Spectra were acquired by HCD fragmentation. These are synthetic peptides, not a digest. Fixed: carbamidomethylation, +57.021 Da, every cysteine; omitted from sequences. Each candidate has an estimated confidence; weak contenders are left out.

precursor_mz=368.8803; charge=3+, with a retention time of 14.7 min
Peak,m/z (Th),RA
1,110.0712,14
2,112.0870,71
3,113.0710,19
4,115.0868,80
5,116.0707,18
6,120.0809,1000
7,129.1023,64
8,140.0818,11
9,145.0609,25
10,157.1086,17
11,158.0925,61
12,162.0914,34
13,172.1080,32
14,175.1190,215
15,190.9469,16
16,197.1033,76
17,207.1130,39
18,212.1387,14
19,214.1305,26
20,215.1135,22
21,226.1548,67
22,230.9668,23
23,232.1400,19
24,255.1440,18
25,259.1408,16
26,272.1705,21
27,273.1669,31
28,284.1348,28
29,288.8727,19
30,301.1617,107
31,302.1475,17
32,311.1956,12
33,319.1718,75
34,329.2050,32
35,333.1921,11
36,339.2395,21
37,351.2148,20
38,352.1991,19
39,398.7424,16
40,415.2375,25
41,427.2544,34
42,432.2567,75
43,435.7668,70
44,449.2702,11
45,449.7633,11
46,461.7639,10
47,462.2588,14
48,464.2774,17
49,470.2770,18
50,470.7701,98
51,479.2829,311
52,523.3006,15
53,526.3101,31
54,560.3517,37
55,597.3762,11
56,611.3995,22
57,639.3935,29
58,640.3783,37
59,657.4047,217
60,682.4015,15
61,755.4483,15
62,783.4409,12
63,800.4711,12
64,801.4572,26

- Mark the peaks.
  y1 +R 175.12
y2 +G 232.14
y3 +S 319.17
y4 +L 432.26
y5 +K 560.35
y6 +P 657.40
y6(2+) 329.21
y8(2+) +GR 435.77
y9(2+) +S 479.28
y1-18 157.11
y1-17 158.09
y2-18 214.13
y2-17 215.11
y3-18 301.16
y3-17 302.15
y6-18 639.39
y6-17 640.38
y7-17(2+) 398.74
y8-17(2+) 427.25
y9-18(2+) 470.28
y9-17(2+) 470.77
a2 207.11
int. SG 145.06
int. PK 226.15
int. PKL 339.24
immonium R-17 112.09
immonium F 120.08

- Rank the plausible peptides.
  {"FSGRPKLSGR": "secure, 99%"}

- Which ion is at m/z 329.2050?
  m/z 329.2050 is due to y6(2+), that is, the last 6 residues (PKLSGR), charge 2+.

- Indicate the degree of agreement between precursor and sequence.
  That is an error of -0.8 ppm, since the calculated m/z is 368.8806.

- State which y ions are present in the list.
  y1, y2, y3, y4, y5, y6, y8 and y9.